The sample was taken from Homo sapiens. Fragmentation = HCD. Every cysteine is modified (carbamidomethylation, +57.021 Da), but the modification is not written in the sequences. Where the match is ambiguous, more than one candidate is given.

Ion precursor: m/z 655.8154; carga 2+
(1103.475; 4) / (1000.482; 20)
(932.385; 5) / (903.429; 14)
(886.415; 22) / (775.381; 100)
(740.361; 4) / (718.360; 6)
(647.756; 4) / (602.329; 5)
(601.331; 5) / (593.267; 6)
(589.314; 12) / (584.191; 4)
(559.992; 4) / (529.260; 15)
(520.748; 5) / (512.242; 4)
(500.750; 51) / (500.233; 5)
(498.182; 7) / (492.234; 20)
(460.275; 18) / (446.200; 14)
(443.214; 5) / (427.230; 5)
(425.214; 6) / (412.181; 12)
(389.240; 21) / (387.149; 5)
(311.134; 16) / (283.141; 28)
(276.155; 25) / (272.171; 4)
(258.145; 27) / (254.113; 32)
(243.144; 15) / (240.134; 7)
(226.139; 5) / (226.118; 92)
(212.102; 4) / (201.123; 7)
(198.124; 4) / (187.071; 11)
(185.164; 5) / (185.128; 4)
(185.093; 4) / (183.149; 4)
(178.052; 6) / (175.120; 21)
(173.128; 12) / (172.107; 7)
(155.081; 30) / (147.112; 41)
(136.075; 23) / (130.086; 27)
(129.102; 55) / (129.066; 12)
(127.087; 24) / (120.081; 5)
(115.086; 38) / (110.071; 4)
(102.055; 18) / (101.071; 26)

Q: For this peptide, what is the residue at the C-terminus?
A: That is lysine (K).

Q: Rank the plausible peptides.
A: [Gln->pyro-Glu]-QAAGPQGEEALEK
Certainty: 99%

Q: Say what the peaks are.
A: 101.071 imm Q, 102.055 imm E, 129.066 AG internal, 129.102 y1-H2O, 130.086 y1-NH3, 147.112 y1, 155.081 a2, 185.128 AL internal, 187.071 GE internal, 226.118 a3, 254.113 b3, 258.145 y2-H2O, 276.155 y2, 283.141 a4, 311.134 b4, 387.149 GEEA internal, 389.240 y3, 412.181 PQGE internal, 443.214 y8-H2O 2+, 460.275 y4, 492.234 y9-NH3 2+, 500.750 y9 2+, 520.748 y10-NH3 2+, 529.260 y10 2+, 589.314 y5, 593.267 b7, 718.360 y6, 775.381 y7, 886.415 y8-NH3

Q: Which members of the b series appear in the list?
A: b3, b4 and b7.

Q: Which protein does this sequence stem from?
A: MAP7 domain-containing protein 2 (MAP7D2, Q96T17), residues 350 to 362.

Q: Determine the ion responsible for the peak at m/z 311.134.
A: The peak at m/z 311.134 is b4: the first 4 residues (QAAG), charge 1+.